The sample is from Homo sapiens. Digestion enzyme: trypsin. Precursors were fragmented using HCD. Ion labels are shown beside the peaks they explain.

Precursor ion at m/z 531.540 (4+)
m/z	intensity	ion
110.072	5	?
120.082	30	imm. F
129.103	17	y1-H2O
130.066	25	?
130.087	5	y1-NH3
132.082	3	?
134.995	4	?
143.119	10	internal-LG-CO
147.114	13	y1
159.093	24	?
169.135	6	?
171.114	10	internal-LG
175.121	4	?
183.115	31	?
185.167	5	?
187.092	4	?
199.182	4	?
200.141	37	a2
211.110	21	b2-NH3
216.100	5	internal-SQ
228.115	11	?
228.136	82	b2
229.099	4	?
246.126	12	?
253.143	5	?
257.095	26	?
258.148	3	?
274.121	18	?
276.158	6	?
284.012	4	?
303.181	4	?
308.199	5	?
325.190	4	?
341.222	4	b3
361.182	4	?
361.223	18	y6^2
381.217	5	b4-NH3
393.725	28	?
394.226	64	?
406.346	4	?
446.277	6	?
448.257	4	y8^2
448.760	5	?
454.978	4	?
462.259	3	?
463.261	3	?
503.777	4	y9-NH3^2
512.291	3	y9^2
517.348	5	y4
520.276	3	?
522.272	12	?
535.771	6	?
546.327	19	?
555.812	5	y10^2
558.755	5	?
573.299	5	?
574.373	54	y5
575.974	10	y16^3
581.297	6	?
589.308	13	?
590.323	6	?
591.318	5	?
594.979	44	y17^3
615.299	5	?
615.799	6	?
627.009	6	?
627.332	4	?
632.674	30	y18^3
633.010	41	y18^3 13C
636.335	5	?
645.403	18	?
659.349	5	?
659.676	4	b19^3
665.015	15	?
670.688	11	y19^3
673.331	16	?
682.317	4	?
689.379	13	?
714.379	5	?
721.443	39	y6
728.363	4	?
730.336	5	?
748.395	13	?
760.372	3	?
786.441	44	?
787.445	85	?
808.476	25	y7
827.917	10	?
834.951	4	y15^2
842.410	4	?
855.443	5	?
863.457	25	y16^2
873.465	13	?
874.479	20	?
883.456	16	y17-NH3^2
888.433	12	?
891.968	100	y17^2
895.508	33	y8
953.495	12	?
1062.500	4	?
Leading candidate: LNLGGSSRVESQSSFGTLRK
Assignment confidence: confident
Also possible: none
Matched intensity: 49%
Protein match: Gasdermin-E (GSDME, O60443)
Protein's organism: Homo sapiens
Residues the ladder does not order: S6-E10, T17-R19